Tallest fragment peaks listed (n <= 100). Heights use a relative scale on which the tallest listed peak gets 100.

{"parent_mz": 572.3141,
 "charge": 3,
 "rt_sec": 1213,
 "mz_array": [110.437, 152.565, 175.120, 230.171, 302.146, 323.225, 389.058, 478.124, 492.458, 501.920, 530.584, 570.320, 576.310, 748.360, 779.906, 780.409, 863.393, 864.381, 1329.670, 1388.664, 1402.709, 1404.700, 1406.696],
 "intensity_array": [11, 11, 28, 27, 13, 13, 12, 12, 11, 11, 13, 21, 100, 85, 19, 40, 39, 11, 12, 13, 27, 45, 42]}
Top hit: (+304.21)-K(+304.21)DDGDSAVGSR [0.90]
Mods: a TMTpro tag on the N-terminus and a TMTpro tag on K1; Chemical formula: C58[13C]14H121N17[15N]4O26; Mass error: +3.6 ppm; Share of listed intensity explained: 46%; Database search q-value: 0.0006; Protein: Enhancer of mRNA-decapping protein 4 (Edc4, Q3UJB9); Neutral mass: 1713.920 Da
What each peak is: 175.120 [y1], 302.146 [y3-NH3], 570.320 [b5²⁺], 576.310 [y6], 748.360 [y8], 863.393 [y9]

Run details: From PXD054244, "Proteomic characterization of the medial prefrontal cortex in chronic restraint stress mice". This one is from Mus musculus. The sample: material: medial prefrontal cortex. The proteins had been digested by trypsin. Mass spectrometer used: Orbitrap Fusion Lumos.